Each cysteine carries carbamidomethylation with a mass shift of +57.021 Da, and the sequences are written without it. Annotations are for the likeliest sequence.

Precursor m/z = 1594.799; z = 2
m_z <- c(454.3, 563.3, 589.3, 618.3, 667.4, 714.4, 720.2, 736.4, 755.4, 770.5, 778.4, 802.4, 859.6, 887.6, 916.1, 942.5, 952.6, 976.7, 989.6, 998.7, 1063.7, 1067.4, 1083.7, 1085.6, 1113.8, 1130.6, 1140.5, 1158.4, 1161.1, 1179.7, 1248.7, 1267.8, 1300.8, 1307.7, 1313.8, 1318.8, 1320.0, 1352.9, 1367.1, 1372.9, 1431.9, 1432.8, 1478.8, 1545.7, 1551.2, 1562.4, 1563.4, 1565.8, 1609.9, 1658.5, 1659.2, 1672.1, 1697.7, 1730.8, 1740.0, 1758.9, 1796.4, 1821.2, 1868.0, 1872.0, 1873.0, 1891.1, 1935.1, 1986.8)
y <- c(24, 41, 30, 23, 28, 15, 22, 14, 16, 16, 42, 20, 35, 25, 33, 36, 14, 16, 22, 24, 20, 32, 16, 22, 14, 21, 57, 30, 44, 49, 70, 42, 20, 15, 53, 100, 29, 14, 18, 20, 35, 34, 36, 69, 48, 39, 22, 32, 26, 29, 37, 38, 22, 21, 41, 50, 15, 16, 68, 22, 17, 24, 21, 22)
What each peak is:
y9: 887.6
y14: 1318.8
y15: 1431.9
y25(2+): 1267.8
b11: 1158.4
y8-18: 770.5
y10-18: 998.7
y11-18: 1085.6
y14-18: 1300.8
b11-18: 1140.5
a11: 1130.6
y14+i: 1320.0
y15+i: 1432.8
Likeliest peptide: GAYTVYGSEETPEFLLLASGSEVSLAVEAAK (prob. 60%)
Neutral mass: 3187.583 Da

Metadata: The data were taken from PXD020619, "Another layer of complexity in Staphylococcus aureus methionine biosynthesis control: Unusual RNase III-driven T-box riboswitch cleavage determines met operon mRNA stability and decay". This sample is of Staphylococcus aureus subsp. aureus str. Newman origin. The sample: strain: Newman; material: cells; medium: chemically defined medium without methionine; treatment: methionine addition after methionine deprivation; dose: 10 mM methionine. The proteins had been digested by trypsin. MS2 resolution: low (0.5 m/z tolerance).